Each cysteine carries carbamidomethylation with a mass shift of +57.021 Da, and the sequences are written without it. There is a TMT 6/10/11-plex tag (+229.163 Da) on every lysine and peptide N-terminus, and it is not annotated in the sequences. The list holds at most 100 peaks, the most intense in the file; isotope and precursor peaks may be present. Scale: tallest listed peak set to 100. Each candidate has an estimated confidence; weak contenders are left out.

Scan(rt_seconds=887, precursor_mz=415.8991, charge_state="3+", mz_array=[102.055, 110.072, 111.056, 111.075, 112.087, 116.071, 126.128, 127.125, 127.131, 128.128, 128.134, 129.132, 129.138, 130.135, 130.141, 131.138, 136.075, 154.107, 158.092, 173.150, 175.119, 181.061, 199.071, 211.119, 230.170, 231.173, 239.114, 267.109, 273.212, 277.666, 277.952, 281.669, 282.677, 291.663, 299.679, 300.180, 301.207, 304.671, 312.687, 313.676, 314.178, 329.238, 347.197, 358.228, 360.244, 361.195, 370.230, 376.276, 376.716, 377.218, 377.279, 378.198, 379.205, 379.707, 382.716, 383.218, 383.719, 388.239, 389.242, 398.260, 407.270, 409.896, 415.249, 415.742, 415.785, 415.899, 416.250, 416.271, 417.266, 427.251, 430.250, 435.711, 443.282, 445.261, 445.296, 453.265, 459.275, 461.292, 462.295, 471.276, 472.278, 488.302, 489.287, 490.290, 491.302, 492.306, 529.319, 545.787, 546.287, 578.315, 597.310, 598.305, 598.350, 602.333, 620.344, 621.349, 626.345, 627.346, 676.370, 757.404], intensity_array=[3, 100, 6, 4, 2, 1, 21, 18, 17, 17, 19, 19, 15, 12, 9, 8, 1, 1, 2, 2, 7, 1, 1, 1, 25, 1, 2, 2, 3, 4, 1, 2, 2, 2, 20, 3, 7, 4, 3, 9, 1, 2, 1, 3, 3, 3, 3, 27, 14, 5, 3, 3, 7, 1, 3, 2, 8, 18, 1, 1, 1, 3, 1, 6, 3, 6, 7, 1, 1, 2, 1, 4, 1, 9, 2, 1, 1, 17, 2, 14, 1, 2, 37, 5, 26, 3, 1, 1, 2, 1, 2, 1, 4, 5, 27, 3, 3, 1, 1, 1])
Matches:
  ASTHEDK, 99%
Elemental formula: C47[13C]8H90N12[15N]2O18
Monoisotopic mass: 1244.6767 Da
Mass error: -1.0 ppm
Explained intensity: 79%
Bond coverage: 6 of 6
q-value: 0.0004
Precursor neutral mass: 1244.675 Da
Stretches of unproven order: none
Assignments:
376.276 → y1+
491.302 → y2+
620.344 → y3+
757.404 → y4+
379.205 → y4++
301.207 → b1+
388.239 → b2+
489.287 → b3+
626.345 → b4+
313.676 → b4++
378.198 → b5++
435.711 → b6++
602.333 → y3-H2O+
370.230 → b2-H2O+
471.276 → b3-H2O+
304.671 → b4-H2O++
273.212 → a1+
360.244 → a2+
461.292 → a3+
598.350 → a4+
409.896 → precursor-H2O+++
415.899 → precursor+++
211.119 → int. TH-CO
239.114 → int. TH
267.109 → int. HE
102.055 → Imm-E
110.072 → Imm-H
230.170 → tag ion
126.128 → tag reporter
127.125 → tag reporter
127.131 → tag reporter
128.128 → tag reporter
128.134 → tag reporter
129.132 → tag reporter
129.138 → tag reporter
130.135 → tag reporter
130.141 → tag reporter
131.138 → tag reporter
111.075 → Imm-H iso1
231.173 → tag ion iso1
314.178 → b4++ iso1
377.279 → y1+ iso1
379.707 → y4++ iso1
389.242 → b2+ iso1
462.295 → a3+ iso1
472.278 → b3-H2O+ iso1
490.290 → b3+ iso1
492.306 → y2+ iso1
621.349 → y3+ iso1
627.346 → b4+ iso1

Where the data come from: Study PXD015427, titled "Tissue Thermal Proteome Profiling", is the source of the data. Sample source (organism): Rattus norvegicus. Thermal proteome profiling is applied to tissues from animals dosed with the histone deacetylase inhibitor panobinostat, and to whole blood, to map proteome-wide thermal stability and organ-specific target and off-target engagement. Samples heated across a temperature range are multiplexed with TMT10 labels, so each run holds several temperature points. Digest: trypsin. The instrument in this experiment was Q Exactive; ions were fragmented by HCD.